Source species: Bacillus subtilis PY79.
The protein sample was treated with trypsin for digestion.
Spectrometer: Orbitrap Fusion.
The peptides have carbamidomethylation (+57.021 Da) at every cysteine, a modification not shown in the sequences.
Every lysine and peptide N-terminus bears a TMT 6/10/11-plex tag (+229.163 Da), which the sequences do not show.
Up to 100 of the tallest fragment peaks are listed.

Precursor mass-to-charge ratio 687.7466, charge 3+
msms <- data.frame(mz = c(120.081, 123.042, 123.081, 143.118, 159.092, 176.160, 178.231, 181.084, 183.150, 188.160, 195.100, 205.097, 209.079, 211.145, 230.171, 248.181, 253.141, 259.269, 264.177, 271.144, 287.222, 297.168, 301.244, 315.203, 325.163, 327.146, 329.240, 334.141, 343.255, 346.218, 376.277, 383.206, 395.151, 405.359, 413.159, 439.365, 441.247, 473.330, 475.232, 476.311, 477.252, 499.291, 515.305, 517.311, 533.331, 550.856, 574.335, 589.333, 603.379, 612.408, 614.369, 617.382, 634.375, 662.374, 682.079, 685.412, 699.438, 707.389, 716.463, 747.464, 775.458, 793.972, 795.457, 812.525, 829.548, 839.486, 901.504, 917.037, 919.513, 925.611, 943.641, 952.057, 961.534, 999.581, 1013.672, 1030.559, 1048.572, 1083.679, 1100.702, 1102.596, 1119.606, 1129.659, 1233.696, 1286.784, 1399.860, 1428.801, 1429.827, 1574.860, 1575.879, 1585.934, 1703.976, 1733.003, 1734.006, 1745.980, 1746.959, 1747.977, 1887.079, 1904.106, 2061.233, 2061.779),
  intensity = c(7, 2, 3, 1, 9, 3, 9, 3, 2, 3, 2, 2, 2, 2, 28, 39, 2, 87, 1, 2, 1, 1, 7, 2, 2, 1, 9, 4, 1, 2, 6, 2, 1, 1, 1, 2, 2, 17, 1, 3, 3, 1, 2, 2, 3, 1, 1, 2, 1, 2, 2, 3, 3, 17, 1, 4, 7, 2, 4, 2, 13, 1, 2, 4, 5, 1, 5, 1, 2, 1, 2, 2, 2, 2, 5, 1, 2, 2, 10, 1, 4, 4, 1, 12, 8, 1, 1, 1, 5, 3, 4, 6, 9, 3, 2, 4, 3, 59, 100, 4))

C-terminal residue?
K, that is, lysine.

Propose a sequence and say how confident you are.
VFGEIWSALLSRPK, 0.99

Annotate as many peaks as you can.
p at 2061.233; intact tag at 230.171; y2 at 473.330; b4 at 662.374; b5 at 775.458; y9 at 1286.784; y8 at 1100.702; y13 M+1 at 1734.006; b1 at 329.240; imm. W at 159.092; y10 at 1399.860; imm. F at 120.081; y4-NH3 at 699.438; a1 at 301.244; y13 at 1733.003; y1 at 376.277; y7 at 1013.672; y5 at 829.548; int. FGE at 334.141; b8 at 1119.606; y5-NH3 at 812.525; y4 at 716.463; y12 at 1585.934; b2 at 476.311; b3 at 533.331; a4 at 634.375; b7 at 1048.572; a5 at 747.464; y3-NH3 at 612.408; y8-NH3 at 1083.679; b6 at 961.534; b7-H2O at 1030.559; y6-NH3 at 925.611; p-NH3(3+) at 682.079; y8(2+) at 550.856